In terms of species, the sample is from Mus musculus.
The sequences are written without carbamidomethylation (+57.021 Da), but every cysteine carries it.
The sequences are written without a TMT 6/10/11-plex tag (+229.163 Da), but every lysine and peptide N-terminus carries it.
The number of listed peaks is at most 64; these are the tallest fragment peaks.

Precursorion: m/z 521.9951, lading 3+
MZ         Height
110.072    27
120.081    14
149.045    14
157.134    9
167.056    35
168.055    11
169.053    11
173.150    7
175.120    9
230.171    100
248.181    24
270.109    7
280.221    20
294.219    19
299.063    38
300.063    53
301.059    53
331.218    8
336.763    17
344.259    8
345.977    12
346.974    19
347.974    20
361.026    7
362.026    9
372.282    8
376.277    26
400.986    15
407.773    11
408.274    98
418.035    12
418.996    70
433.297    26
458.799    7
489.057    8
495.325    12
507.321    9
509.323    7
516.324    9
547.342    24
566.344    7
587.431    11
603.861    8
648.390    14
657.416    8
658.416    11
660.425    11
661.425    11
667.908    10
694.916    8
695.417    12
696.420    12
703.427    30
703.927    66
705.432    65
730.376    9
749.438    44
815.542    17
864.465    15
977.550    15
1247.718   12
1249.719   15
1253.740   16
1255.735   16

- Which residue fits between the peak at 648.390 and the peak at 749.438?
  They sit 101.048 apart, and that matches threonine (T) (residue mass 101.048).

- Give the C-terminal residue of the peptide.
  The residue is lysine (K).

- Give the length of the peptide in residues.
  A total of 8 residues.

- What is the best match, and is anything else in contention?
  - KIN(deam)TTNGK (confidence 99%)

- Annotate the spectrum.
  whole tag at 230.171 | b1^2 at 294.219 | y1 at 376.277 | b3^2 at 408.274 | y2 at 433.297 | b4^2 at 458.799 | b5^2 at 509.323 | precursor-NH3^3 at 516.324 | y3 at 547.342 | b6^2 at 566.344 | b1 at 587.431 | y4 at 648.390 | y5 at 749.438 | b3 at 815.542 | y6 at 864.465 | y7 at 977.550

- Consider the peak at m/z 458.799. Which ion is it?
  The ion b4^2 accounts for m/z 458.799: the first 4 residues (KINT), charge 2+.